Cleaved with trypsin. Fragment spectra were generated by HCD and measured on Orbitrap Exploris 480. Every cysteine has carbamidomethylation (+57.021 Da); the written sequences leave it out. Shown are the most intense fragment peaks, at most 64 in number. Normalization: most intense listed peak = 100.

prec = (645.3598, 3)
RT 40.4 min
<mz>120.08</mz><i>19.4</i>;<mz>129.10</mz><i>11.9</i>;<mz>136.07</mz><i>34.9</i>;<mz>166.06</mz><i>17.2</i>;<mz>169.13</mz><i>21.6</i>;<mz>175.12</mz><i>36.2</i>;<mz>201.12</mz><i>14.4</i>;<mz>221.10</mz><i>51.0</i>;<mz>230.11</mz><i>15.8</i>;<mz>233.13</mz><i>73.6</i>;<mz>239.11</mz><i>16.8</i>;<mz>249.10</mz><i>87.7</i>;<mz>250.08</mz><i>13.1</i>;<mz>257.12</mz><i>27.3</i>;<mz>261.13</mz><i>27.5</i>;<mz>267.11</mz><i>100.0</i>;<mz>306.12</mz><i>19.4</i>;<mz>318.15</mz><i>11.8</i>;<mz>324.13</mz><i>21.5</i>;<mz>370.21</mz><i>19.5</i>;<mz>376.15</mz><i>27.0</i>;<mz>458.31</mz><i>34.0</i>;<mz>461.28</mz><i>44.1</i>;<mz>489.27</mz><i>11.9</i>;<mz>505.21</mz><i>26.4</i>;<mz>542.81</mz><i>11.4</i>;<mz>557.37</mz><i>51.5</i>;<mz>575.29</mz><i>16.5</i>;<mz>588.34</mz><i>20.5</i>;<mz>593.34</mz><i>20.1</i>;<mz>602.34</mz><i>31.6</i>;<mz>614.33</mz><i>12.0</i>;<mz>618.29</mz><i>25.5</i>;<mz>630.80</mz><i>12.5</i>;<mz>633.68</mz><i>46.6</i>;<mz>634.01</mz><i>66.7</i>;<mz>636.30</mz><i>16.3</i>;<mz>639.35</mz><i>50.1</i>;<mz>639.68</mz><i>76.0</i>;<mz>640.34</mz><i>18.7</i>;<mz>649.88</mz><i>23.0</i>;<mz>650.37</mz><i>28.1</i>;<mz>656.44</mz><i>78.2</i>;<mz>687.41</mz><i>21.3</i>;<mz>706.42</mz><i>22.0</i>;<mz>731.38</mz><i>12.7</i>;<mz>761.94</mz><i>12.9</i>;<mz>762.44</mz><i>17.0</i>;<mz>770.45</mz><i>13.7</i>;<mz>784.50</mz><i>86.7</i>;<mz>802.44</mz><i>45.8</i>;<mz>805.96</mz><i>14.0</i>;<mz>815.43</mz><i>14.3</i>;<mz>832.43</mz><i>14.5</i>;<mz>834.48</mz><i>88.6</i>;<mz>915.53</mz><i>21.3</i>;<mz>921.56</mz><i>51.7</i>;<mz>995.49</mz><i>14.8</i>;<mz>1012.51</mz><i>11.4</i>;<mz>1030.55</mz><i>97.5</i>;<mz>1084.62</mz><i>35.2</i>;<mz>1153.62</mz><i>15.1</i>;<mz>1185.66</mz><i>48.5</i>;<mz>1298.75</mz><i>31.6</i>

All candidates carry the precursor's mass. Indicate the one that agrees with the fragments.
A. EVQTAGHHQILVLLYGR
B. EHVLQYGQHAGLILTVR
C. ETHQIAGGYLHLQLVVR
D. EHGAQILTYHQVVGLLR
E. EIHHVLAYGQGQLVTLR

Which one? D, EHGAQILTYHQVVGLLR. b and y ions matched to peaks: 1 for A, 3 for B, 1 for C, 20 for D and 1 for E.

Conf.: 99%
Fragment ions: 136.07 -> imm. Y; 175.12 -> y1; 239.11 -> a2; 249.10 -> b2-H2O; 257.12 -> int GAQ; 267.11 -> b2; 306.12 -> b3-H2O; 324.13 -> b3; 370.21 -> int GAQI; 458.31 -> y4; 461.28 -> y8 2+; 505.21 -> b5-H2O; 542.81 -> y9 2+; 557.37 -> y5; 593.34 -> y10 2+; 602.34 -> y16 3+; 618.29 -> b6-H2O; 630.80 -> b11-H2O 2+; 636.30 -> b6; 639.35 -> precursor-H2O 3+; 639.68 -> precursor-NH3 3+; 649.88 -> y11 2+; 656.44 -> y6; 706.42 -> y12 2+; 731.38 -> b7-H2O; 761.94 -> y13-NH3 2+; 762.44 -> y13-NH3 2+ M+1; 770.45 -> y13 2+; 784.50 -> y7; 805.96 -> y14 2+; 815.43 -> b15-NH3 2+; 832.43 -> b8-H2O; 834.48 -> y15 2+; 921.56 -> y8; 995.49 -> b9-H2O; 1084.62 -> y9; 1185.66 -> y10; 1298.75 -> y11